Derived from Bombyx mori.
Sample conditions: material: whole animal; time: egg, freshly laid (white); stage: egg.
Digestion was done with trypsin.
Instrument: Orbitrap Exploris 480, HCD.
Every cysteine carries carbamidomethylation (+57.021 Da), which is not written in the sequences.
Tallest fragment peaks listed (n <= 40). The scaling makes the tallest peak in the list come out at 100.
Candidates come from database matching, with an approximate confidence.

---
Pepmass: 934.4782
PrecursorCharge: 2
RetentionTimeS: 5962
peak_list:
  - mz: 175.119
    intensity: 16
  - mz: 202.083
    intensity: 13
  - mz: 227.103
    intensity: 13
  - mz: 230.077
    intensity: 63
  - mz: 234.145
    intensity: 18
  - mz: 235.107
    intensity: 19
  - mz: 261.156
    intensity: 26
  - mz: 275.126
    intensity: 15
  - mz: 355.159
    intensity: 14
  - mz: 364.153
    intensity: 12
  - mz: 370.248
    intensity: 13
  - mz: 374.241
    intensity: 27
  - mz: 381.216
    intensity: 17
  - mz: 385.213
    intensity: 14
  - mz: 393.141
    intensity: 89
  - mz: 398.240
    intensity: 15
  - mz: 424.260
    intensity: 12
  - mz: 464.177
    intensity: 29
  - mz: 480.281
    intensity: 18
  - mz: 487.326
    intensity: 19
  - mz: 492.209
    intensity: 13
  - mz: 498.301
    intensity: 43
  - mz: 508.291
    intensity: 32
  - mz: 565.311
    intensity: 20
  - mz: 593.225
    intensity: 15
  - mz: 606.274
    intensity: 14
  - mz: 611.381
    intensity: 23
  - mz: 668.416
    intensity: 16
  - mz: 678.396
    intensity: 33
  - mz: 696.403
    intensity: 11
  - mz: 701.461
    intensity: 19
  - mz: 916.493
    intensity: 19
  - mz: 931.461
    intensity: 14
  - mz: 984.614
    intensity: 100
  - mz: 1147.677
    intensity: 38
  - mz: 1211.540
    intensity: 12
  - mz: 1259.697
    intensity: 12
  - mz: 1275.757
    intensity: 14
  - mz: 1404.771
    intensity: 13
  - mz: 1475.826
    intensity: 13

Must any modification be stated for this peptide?
None to report.

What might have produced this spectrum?
NDYAEQYPSVTLILNK - high

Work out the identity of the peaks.
202.083  a2
230.077  b2
235.107  internal-YA
261.156  y2
364.153  internal-YAE
374.241  y3
385.213  internal-PSVT
393.141  b3
464.177  b4
487.326  y4
492.209  internal-YAEQ
593.225  b5
611.381  internal-PSVTLI
701.461  y6
984.614  y9
1147.677  y10
1404.771  y12
1475.826  y13

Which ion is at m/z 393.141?
The ion at m/z 393.141 is b3, corresponding to the first 3 residues (NDY), charge 1+.

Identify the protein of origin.
Mitochondrial genome maintenance exonuclease 1 (101746665, A0A8R1WLC6), residues 164 to 179.